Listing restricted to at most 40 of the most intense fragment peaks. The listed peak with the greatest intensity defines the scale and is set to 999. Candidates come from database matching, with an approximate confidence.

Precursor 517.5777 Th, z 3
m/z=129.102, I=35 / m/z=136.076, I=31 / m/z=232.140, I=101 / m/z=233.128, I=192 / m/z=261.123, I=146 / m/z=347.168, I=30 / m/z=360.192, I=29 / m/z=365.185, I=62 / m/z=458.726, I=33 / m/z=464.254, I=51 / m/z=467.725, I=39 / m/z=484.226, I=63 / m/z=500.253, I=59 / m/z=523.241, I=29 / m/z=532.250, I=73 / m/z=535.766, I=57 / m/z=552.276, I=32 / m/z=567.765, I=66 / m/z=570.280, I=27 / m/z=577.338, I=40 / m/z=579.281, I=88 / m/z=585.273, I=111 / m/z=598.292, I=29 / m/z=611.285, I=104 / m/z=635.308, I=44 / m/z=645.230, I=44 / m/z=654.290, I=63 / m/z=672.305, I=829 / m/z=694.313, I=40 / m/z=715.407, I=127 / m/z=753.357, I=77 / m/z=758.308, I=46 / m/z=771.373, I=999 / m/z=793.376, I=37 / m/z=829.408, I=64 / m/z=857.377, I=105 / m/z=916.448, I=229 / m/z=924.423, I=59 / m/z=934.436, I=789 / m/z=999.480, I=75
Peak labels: 129.102 (y1-H2O), 365.185 (y3), 458.726 (y8^2+), 464.254 (y4), 500.253 (y9-CH4SO^2+), 523.241 (y9-H2O^2+), 532.250 (y9^2+), 535.766 (y10-CH4SO^2+), 567.765 (y10^2+), 577.338 (y5), 579.281 (y11-CH4SO^2+), 611.285 (y11^2+), 916.448 (y8)
Interpretation: ETVSAM[+15.9949]SDHIVMSK
Confidence: high, 99%
Other candidates: none found
Precursor mass error: -0.2 ppm
Bonds covered: 7 of 13
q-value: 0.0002
From protein: Elongation factor Tu, chloroplastic (PPAR00522_LOCUS3207, A0A6U0UDS7)

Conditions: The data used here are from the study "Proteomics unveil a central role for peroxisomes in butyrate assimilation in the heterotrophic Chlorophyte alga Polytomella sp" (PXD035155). organism=Polytomella sp. SAG 198.80. Recorded for this sample: strain: SAG 198.80; material: cells; medium: HBP medium with butyrate (1 gC/L); time: exponential growth phase. Protease for the digest: trypsin. Tandem mass spectra were obtained on Q Exactive HF.